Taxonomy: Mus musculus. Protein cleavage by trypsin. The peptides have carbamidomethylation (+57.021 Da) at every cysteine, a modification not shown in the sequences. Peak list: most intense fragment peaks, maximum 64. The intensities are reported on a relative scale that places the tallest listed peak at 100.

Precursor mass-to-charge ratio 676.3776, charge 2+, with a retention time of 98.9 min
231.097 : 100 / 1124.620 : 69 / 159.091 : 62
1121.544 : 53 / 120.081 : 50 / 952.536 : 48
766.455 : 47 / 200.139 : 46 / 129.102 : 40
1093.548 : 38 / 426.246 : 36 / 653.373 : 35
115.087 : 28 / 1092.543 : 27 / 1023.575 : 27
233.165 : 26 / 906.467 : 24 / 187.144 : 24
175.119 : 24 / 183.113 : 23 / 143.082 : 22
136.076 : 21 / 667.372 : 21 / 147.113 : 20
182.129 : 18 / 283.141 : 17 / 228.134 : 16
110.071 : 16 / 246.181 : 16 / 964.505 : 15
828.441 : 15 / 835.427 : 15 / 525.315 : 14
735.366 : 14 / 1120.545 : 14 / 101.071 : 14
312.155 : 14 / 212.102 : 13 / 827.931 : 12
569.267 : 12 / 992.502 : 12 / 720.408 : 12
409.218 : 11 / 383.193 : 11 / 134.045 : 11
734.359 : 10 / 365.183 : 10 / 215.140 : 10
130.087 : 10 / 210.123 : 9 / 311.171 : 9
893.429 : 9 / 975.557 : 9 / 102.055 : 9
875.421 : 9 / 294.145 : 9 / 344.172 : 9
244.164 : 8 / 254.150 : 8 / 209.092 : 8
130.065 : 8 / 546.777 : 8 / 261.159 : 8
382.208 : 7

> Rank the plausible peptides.
QVTAWIQVPGPR [0.99]

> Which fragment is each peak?
  101.071 a1+
  159.091 imm(W)
  175.119 y1+
  200.139 a2+
  210.123 b2-H2O+
  228.134 b2+
  254.150 int. VPG
  311.171 b3-H2O+
  312.155 b3-NH3+
  382.208 b4-H2O+
  383.193 b4-NH3+
  409.218 y4-NH3+
  426.246 y4+
  525.315 y5+
  569.267 b5-NH3+
  653.373 y6+
  667.372 parent-H2O++
  766.455 y7+
  952.536 y8+
  1124.620 y10+

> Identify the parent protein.
Equilibrative nucleoside transporter 3 (Slc29a3, Q99P65), residues 364 to 375.

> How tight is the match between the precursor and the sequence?
The expected m/z is 676.3777, making the error -0.1 ppm.

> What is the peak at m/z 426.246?
mz=426.246; ion=y4+; description=the last 4 residues (PGPR), charge 1+

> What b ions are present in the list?
b2.